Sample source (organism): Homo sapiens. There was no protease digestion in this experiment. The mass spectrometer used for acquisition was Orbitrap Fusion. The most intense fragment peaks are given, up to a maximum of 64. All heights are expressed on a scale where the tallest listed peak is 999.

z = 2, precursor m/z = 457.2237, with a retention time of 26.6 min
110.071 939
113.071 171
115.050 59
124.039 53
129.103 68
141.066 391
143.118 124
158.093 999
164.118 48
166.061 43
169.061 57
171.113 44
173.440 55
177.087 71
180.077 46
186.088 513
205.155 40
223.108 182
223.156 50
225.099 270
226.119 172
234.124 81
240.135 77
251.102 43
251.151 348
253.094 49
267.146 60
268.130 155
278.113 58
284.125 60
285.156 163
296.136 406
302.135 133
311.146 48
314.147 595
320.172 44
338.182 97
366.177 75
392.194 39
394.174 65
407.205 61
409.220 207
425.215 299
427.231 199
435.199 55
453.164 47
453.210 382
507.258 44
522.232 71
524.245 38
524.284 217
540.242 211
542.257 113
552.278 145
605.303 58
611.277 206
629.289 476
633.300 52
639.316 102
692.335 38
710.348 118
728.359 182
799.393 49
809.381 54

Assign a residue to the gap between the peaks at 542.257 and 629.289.
A residue mass of 87.032, that of serine (S), matches the observed gap of 87.032.

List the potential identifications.
NAVSDLHSA
Reliability: 99%
Alternatives: none in contention

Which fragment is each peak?
y2 (177.09) | y3 (314.15) | y4 (427.23) | y5 (542.26) | y6 (629.29) | y7 (728.36) | y8 (799.39) | b2 (186.09) | b3 (285.16) | y3-H2O (296.14) | y4-H2O (409.22) | y5-H2O (524.25) | y6-H2O (611.28) | y7-H2O (710.35) | b2-NH3 (169.06) | b3-H2O (267.15) | b3-NH3 (268.13) | a2 (158.09) | int. AV-CO (143.12) | int. AV (171.11) | int. LH-CO (223.16) | int. HS (225.10) | int. LH (251.15) | int. VSD-H2O (284.13) | int. VSD (302.14) | int. LHS-H2O (320.17) | int. LHS (338.18) | int. DLH (366.18) | int. SDLH (453.21) | imm(H) (110.07)

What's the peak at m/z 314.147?
m/z 314.147, ion y3, the last 3 residues (HSA), charge 1+.

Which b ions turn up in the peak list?
b2 and b3.

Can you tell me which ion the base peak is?
The signal at m/z 158.093 corresponds to a2, namely the first 2 residues (NA), charge 1+, minus CO.

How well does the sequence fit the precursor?
Calculation gives m/z 457.2223, hence an error of +3.0 ppm.